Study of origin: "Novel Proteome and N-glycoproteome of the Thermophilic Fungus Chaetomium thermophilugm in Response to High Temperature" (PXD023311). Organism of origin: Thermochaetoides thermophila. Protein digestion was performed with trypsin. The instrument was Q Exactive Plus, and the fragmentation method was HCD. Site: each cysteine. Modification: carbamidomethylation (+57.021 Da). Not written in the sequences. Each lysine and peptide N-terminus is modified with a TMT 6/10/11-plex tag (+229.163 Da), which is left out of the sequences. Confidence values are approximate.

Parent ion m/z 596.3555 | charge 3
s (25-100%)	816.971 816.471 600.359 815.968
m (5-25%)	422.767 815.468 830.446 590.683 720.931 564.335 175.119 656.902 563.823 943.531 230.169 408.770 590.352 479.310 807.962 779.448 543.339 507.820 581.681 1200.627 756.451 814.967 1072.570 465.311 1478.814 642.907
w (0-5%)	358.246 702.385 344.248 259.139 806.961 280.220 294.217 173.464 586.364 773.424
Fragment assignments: 175.119 = y1; 230.169 = tag ion; 259.139 = y2-NH3; 294.217 = b1²⁺; 358.246 = b2²⁺; 422.767 = b3²⁺; 479.310 = b4²⁺; 507.820 = b5²⁺; 543.339 = b6²⁺; 590.352 = prec-H2O³⁺; 590.683 = prec-NH3³⁺; 600.359 = b7²⁺; 656.902 = b8²⁺; 702.385 = y6; 720.931 = b9²⁺; 756.451 = b10²⁺; 773.424 = y7; 830.446 = y8; 943.531 = y9; 1072.570 = y10; 1200.627 = y11
Proposed sequence: KQELGANIQATR - 99%
Modifications: only the fixed ones | Monoisotopic mass: 1786.0467 Da | Error: -1.1 ppm | Matched intensity: 43% | Backbone bonds with an ion: 11 of 11 | From protein: Dehydrogenase-like protein (CTHT_0028640, G0S7S4) | Measured neutral mass: 1786.045 Da | Order taken from the database: none